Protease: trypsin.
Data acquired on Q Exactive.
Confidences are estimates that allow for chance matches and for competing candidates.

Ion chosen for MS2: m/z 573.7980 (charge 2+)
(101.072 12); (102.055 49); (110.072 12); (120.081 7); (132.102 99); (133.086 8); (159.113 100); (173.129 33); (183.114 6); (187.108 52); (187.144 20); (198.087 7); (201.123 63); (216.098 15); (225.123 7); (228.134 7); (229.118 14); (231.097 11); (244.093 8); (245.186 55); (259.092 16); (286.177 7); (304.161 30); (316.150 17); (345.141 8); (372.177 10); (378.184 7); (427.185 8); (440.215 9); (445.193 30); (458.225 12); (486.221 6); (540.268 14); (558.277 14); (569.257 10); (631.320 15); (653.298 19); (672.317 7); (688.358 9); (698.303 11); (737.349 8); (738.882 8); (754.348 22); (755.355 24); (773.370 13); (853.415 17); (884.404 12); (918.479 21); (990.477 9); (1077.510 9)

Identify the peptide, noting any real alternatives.
SVEELNTELL
Probability: 99%
Competing matches: none

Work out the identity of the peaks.
imm E at 102.055; y1 at 132.102; a2 at 159.113; b2 at 187.108; internal-NT-H2O at 198.087; internal-VE-CO at 201.123; internal-NT at 216.098; internal-LN at 228.134; internal-VE at 229.118; internal-TE at 231.097; y2 at 245.186; internal-EE at 259.092; b3 at 316.150; internal-NTE at 345.141; internal-EEL at 372.177; b4-H2O at 427.185; b4 at 445.193; internal-ELNT at 458.225; internal-EELN at 486.221; b5-H2O at 540.268; b5 at 558.277; b6 at 672.317; b7-H2O at 755.355; b7 at 773.370; b8-H2O at 884.404

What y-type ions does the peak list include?
y1 and y2.

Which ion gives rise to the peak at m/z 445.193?
The peak at m/z 445.193 belongs to b4, i.e. the first 4 residues (SVEE), charge 1+.